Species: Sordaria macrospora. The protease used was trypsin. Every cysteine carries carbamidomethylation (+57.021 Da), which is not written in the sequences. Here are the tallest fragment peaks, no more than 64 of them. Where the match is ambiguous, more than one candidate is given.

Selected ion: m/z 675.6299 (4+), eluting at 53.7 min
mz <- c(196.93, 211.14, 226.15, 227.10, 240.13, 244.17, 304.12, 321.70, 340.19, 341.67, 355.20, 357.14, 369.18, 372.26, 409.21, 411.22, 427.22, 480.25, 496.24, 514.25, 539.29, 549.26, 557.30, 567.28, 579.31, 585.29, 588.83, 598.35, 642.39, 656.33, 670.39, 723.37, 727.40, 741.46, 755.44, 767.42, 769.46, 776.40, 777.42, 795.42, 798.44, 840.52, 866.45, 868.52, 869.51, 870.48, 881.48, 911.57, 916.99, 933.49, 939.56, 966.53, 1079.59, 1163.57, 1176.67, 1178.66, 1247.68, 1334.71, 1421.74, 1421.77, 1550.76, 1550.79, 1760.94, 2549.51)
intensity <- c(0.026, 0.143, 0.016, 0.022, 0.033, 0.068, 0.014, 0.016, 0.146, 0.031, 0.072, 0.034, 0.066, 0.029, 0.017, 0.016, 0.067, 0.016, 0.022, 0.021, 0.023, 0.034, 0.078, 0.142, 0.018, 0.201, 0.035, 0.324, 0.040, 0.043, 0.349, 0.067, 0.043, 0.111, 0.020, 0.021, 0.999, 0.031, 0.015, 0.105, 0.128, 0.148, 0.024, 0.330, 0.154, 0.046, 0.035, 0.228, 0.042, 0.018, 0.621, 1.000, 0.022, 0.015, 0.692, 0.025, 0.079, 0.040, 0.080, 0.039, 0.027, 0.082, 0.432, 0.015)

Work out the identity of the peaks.
244.17 (y2 +PK); 372.26 (y3 +K); 598.35 (y5 +PE); 727.40 (y6 +E); 798.44 (y7 +A); 966.53 (y9 +PA); 1079.59 (y10 +L); 1176.67 (y11 +P); 588.83 (y11++); 1247.68 (y12 +A); 1334.71 (y13 +S); 1421.77 (y14 +S); 1550.79 (y15 +E); 1760.94 (y17 +PI); 557.30 (b5); 670.39 (b6 +I); 769.46 (b7 +V); 868.52 (b8 +V); 939.56 (b9 +A); 226.15 (y2-H2O); 355.20 (y6-H2O++); 539.29 (b5-H2O); 741.46 (a7); 911.57 (a9); 211.14 (internal PI); 227.10 (internal EP); 240.13 (internal PAA); 340.19 (internal PIE); 369.18 (internal PAAE); 411.22 (internal APIE); 427.22 (internal PIES); 514.25 (internal PIESS); 579.31 (internal PLPAAE); 585.29 (internal PIESSA)

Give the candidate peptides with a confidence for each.
LRGETIVVAPIESSAPLPAAEPEKPK
Match probability: 99%

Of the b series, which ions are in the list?
b5, b6, b7, b8 and b9.

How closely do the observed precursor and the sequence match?
From the calculated m/z, 675.6299, an error of 0.0 ppm follows.

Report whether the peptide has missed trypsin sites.
It contains 1, located after R2.